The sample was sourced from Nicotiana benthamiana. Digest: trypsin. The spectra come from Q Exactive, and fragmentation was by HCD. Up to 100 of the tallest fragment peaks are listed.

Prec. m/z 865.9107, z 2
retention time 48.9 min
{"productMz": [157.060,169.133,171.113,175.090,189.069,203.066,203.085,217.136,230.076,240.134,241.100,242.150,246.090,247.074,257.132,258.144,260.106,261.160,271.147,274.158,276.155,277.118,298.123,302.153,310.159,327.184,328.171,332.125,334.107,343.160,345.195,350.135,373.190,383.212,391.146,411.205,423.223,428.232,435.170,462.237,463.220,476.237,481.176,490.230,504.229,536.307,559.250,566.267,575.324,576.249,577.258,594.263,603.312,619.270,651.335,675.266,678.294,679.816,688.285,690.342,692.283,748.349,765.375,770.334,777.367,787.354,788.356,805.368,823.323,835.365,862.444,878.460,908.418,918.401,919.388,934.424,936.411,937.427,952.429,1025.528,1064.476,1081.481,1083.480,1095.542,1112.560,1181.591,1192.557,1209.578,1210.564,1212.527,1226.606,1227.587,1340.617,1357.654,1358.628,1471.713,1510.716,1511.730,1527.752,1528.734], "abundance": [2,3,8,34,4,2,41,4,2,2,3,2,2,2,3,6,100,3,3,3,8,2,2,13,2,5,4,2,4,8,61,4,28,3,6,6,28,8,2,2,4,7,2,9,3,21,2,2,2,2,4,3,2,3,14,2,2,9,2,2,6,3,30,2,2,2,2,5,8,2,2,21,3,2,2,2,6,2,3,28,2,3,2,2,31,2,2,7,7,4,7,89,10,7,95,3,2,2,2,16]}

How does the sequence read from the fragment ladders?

For precursor m/z 865.9107 and charge 2+: neutral mass 1729.807 Da.

y series (read from the C-terminus; start 19.018, water plus a proton):
y2 276.155: +257.137 = a mass that would fit E + K, or R + T
y3 423.223: +147.068 = F
y4 536.307: +113.084 = L/I
y5 651.335: +115.028 = D
y6 765.375: +114.040 = N
y7 878.460: +113.085 = L/I
y8 1025.528: +147.068 = F
y9 1112.560: +87.032 = S
y10 1227.587: +115.027 = maybe D
y11 1358.628: +131.041 = M
y12 1471.713: +113.085 = L/I
y13 1528.734: +57.021 = G
Intact peptide (MH+) less the final y ion: 202.08 = a mass that would fit A + M, or T + T

Series: b; read from: N-terminus; start: a proton (1.007):
b2 203.085: +202.078 = a mass that would fit A + M, or D + S, or T + T
b3 260.106: +57.021 = G
b4 373.190: +113.084 = L/I
b5 504.229: +131.039 = M

Sequence with mass gaps: {202.078}GLM{115.027}SFLNDLF{257.137}. Mass does not tell L from I, so L stands for either.

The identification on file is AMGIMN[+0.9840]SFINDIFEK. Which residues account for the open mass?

AM weighs 202.078, for the gap of 202.078.
N[+0.9840] weighs 115.027, for the gap of 115.027.
EK weighs 257.138, for the gap of 257.137.
The peptide's calculated mass is 1729.806 Da.

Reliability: 99%
Peak identities:
mz,ion
276.155,y2
423.223,y3
536.307,y4
651.335,y5
765.375,y6
878.460,y7
1025.528,y8
1112.560,y9
1227.587,y10
1358.628,y11
679.816,y11(2+)
1471.713,y12
1528.734,y13
203.085,b2
260.106,b3
373.190,b4
504.229,b5
258.144,y2-18
748.349,y6-17
1095.542,y9-17
1209.578,y10-18
1210.564,y10-17
1340.617,y11-18
1510.716,y13-18
175.090,a2
345.195,a4
476.237,a5
171.113,internal-GI
189.069,internal-MG
203.066,internal-N[+0.9840]S
230.076,internal-ND
247.074,internal-MN[+0.9840]
261.160,internal-FI
277.118,internal-FE
302.153,internal-MGI
332.125,internal-N[+0.9840]SF-18
334.107,internal-MN[+0.9840]S
343.160,internal-IND
350.135,internal-N[+0.9840]SF
462.237,internal-SFIN
463.220,internal-N[+0.9840]SFI
481.176,internal-MN[+0.9840]SF
490.230,internal-FIND
1511.730,y13-18 isotope